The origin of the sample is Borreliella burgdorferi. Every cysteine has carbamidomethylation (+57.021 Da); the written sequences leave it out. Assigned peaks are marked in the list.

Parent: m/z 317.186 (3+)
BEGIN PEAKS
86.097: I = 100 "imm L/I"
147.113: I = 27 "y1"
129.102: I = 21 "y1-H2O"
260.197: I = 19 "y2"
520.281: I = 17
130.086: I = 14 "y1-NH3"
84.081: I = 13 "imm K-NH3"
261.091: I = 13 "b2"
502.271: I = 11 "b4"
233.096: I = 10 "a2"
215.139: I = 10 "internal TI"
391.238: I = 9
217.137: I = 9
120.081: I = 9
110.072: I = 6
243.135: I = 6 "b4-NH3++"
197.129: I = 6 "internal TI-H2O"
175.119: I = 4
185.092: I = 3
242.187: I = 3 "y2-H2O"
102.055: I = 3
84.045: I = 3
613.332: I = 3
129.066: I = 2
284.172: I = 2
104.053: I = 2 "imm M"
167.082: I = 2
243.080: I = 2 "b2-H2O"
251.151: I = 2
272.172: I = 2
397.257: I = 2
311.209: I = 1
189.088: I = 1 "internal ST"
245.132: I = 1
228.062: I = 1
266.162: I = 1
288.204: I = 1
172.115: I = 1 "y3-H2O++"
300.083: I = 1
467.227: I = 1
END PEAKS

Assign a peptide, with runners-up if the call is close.
[Acetyl]-MSLKSTIK, high, 98%

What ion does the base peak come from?
m/z 86.097, ion imm L/I, the immonium ion of leucine or isoleucine.

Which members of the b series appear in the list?
b2 and b4.